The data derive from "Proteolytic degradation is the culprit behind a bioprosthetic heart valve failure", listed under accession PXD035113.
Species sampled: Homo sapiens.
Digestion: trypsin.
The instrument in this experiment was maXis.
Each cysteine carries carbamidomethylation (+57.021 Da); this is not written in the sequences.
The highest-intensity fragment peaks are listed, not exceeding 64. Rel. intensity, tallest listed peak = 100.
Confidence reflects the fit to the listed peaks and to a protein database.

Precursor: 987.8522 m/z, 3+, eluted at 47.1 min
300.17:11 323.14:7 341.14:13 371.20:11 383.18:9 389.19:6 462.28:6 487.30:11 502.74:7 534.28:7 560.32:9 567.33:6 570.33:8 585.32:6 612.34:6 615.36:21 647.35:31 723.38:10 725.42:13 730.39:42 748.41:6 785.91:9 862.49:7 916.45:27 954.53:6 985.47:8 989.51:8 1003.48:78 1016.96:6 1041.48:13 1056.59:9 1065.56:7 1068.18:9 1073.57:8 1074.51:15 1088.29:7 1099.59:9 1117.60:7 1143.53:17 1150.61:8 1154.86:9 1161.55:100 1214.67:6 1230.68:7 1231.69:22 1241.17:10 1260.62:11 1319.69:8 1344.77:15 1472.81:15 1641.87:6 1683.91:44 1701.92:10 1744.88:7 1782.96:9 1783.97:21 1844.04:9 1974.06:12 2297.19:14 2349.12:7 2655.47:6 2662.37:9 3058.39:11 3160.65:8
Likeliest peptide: LWAYLTIQQLLEQTVSASDADQQALR, high
Mass error: +3.5 ppm
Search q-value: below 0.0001
Organism: Homo sapiens
Precursor neutral mass: 2960.535 Da
Order not shown by the fragments: L1-W2, A3-Y4, I7-Q9, L11-E12, Q13-T14, D19-A20, Q23-R26
Peak identities:
b2	300.17
y4	487.30
b4	534.28
y5	615.36
b5	647.35
y6	730.39
b6	748.41
y8	916.45
y9-H2O	985.47
y9	1003.48
y10	1074.51
b9-H2O	1099.59
b9	1117.60
y11-H2O	1143.53
y11	1161.55
b10	1230.68
y12	1260.62
b12	1472.81
b14-H2O	1683.91
b14	1701.92
b15-H2O	1782.96
b15-NH3	1783.97
y21-H2O	2297.19
y24	2662.37